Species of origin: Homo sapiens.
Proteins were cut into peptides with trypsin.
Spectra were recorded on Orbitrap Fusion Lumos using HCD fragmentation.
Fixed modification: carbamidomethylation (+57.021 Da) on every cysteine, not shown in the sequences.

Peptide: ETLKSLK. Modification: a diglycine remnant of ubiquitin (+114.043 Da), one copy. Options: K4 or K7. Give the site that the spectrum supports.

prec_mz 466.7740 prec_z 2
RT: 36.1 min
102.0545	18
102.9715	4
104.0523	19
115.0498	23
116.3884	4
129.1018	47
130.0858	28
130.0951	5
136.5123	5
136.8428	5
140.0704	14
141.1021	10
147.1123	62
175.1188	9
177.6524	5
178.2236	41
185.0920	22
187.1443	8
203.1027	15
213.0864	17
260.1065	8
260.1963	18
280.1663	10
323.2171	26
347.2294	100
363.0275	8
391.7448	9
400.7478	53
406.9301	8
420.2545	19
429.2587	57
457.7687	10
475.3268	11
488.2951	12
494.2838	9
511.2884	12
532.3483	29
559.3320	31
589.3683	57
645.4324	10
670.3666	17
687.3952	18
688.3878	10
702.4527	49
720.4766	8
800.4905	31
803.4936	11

Localized to K4: ETLK[GG]SLK. K4 accounts for y1 at 147.1123, y2 at 260.1963 and y3 at 347.2294, which K7 cannot do.

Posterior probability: 99%
Annotation: 102.0545 [a1], 129.1018 [y1-H2O], 130.0858 [y1-NH3], 147.1123 [y1], 203.1027 [a2], 213.0864 [b2-H2O], 260.1963 [y2], 347.2294 [y3], 457.7687 [precursor-H2O²⁺], 589.3683 [y4], 702.4527 [y5], 803.4936 [y6]